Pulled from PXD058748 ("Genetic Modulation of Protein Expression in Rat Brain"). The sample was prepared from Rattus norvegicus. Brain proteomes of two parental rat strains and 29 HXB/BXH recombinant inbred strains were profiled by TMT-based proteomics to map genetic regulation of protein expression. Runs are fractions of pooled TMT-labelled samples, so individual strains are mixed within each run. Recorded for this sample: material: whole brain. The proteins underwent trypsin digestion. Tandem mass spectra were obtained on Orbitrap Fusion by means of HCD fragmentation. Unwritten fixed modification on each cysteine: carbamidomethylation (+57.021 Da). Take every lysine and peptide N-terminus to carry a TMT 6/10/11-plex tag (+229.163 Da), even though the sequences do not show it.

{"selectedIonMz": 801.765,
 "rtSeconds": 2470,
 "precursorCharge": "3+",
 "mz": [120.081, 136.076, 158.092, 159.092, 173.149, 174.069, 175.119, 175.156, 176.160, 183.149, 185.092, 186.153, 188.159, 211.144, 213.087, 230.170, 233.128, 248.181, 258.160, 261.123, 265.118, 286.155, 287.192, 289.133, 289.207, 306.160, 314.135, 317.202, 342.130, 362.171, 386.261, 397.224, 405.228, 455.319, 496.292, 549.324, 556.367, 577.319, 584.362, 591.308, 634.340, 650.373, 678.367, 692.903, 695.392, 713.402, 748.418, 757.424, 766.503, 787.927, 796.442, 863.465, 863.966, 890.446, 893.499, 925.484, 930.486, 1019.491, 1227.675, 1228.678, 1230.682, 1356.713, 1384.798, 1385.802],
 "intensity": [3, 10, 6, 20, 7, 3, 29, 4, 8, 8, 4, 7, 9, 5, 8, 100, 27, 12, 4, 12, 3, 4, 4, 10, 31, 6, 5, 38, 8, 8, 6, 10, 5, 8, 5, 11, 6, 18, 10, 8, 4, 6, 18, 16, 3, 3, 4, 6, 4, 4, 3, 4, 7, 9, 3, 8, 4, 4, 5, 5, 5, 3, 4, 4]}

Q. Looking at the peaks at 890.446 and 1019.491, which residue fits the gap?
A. Gap: 129.045 | Match: glutamate (E) | Residue mass: 129.043

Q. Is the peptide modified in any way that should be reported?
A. No modifications to list.

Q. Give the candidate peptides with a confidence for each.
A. {"SPYTPDEPKEPIWVMR": 0.99}

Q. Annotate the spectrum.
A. 136.08: imm(Y), 158.09: y(1)-NH3, 159.09: imm(W), 175.12: y(1), 183.15: internal PI-CO, 185.09: internal PD-CO, 211.14: internal PI, 213.09: internal PD, 230.17: intact tag, 233.13: internal PY-CO, 258.16: internal WV-CO, 261.12: internal PY, 265.12: internal YT, 286.16: internal WV, 289.13: y(2)-NH3, 289.21: a(1), 306.16: y(2), 314.14: internal TPD, 317.20: b(1), 342.13: internal PDE, 362.17: internal PYT, 386.26: a(2), 397.22: internal PIW, 405.23: y(3), 455.32: internal PK, 496.29: internal PIWV, 549.32: a(3), 577.32: b(3), 584.36: internal EPK, 591.31: y(4), 650.37: a(4), 678.37: b(4), 692.90: y(9)²⁺, 713.40: internal EPKE, 748.42: y(10)-H2O²⁺, 757.42: y(10)²⁺, 796.44: internal PDEPK, 863.47: y(12)²⁺, 863.97: y(12)²⁺ iso1, 890.45: b(6), 925.48: internal PDEPKE, 930.49: y(7), 1019.49: b(7), 1384.80: y(9), 1385.80: y(9) iso1

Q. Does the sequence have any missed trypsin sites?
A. The enzyme failed to cut after K9, giving a count of 1.

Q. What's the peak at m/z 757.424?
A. Peak at m/z 757.424, assigned y(10)²⁺: the last 10 residues (EPKEPIWVMR), charge 2+.

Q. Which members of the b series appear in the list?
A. b1, b3, b4, b6 and b7.